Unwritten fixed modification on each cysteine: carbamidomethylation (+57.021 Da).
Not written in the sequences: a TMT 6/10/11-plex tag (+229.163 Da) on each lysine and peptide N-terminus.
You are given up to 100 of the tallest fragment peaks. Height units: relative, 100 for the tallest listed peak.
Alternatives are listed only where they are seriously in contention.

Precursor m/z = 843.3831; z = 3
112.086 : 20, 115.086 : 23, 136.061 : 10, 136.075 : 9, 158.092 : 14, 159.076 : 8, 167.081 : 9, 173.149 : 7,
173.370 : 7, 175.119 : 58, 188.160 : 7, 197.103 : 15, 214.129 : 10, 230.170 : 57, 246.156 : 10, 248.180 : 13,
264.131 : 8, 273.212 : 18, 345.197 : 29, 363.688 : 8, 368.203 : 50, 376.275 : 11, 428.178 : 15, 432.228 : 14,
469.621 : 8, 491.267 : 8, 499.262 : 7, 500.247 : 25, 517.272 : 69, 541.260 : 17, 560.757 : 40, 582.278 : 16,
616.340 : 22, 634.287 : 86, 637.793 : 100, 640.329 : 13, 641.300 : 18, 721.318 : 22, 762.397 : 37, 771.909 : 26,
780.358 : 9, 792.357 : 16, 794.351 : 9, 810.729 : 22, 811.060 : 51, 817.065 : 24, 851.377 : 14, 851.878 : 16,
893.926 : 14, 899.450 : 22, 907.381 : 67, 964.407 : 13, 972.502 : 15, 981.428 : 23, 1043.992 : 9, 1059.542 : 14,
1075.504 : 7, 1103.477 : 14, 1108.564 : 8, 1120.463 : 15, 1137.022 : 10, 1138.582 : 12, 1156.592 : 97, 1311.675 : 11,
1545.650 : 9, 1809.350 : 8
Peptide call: DSSDSADGRAT[Phospho]PSENLVPSSAR
Assignment confidence: confident, 99%
Modified residues: phosphorylation on T11
Calculated monoisotopic mass: 2527.1391 Da
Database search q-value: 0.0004
Species: Homo sapiens
Precursor neutral mass: 2527.127 Da
Marked peaks: {"112.086": "immonium R-17", "158.092": "y1-17", "159.076": "internal SA", "175.119": "y1", "214.129": "internal GR", "230.170": "whole tag", "246.156": "y2", "345.197": "b1", "428.178": "internal PSEN", "432.228": "b2", "491.267": "a3", "499.262": "y5-18", "500.247": "y5-17", "517.272": "y5", "541.260": "internal PSENL", "560.757": "b9(2+)", "616.340": "y6", "634.287": "b4", "637.793": "b11-98(2+)", "640.329": "internal PSENLV", "721.318": "b5", "762.397": "y15-98(2+)", "792.357": "b6", "794.351": "b14-98(2+)", "810.729": "precursor-98(3+)", "811.060": "precursor-98(3+) M+1", "851.377": "b15-98(2+)", "851.878": "b15-98(2+) M+1", "907.381": "b7", "964.407": "b8", "972.502": "y9", "1059.542": "y10", "1103.477": "b9-17", "1138.582": "y11-18", "1156.592": "y11"}

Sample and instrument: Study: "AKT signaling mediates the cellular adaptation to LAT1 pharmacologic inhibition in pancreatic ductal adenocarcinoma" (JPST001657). Taxonomy: Homo sapiens. Sample details: strain: MIA PaCa-2; material: cells. Protease: trypsin. Spectra from Q Exactive.